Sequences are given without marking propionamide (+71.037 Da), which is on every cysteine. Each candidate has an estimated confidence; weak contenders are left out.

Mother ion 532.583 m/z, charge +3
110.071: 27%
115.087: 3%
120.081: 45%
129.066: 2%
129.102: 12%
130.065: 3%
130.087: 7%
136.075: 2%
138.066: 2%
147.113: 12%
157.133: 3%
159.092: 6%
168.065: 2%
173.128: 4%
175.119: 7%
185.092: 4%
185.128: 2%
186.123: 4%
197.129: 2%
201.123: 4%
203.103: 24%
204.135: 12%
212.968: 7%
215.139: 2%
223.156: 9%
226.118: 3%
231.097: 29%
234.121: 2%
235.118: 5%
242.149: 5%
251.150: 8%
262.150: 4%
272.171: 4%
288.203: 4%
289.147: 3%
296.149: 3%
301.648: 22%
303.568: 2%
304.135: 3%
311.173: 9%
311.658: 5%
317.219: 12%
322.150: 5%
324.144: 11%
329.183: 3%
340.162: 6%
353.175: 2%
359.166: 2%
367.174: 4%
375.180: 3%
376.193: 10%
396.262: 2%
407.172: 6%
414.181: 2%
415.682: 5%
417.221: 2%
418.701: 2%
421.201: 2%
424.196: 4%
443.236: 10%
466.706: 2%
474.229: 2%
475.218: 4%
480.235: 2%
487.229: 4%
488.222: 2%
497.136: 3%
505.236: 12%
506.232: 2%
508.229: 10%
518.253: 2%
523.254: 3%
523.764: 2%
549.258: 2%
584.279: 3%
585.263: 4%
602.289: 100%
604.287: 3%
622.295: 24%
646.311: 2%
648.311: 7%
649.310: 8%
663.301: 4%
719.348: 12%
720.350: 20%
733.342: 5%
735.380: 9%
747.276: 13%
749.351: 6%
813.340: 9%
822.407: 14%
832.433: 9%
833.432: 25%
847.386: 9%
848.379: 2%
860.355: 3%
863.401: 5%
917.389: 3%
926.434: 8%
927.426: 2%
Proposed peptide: SPHWPQNFPENSR
Probability correct: 99%
Other contenders: n/a
Calculated monoisotopic mass: 1594.7277 Da; Share of listed intensity explained: 45%; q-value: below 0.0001; Source protein: Cubilin (CUBN, F1MKV7); Location: 2815-2827; Taxon: Bos taurus; Precursor neutral mass: 1594.727 Da
Fragment matches:
- 110.071: immonium H
- 120.081: immonium F
- 159.092: immonium W
- 175.119: y1+
- 185.092: b2+
- 226.118: int(PQ)
- 235.118: int(PH)
- 262.150: y2+
- 296.149: int(HW-CO)
- 301.648: y5++
- 322.150: b3+
- 324.144: int(HW)
- 340.162: int(PQN)
- 359.166: y3-NH3+
- 367.174: b6++
- 375.180: y6++
- 376.193: y3+
- 415.682: b7-NH3++
- 421.201: int(PHW)
- 424.196: b7++
- 480.235: a4+
- 487.229: y4-H2O+
- 505.236: y4+
- 508.229: b4+
- 518.253: int(PHWP)
- 549.258: int(HWPQ)
- 584.279: y5-H2O+
- 585.263: y5-NH3+
- 602.289: y5+
- 646.311: int(PHWPQ)
- 733.342: b6+
- 749.351: y6+
- 847.386: b7+
- 863.401: y7+

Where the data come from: Taxon: Bos taurus. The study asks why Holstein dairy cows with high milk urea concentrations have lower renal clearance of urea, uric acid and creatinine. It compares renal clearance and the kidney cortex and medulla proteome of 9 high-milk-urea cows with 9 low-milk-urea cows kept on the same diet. Sample details: strain: German Holstein; material: kidney cortex and medulla; medium: total mixed ration, 15% crude protein. Peptides were generated by digestion with trypsin. Instrument | Q Exactive HF.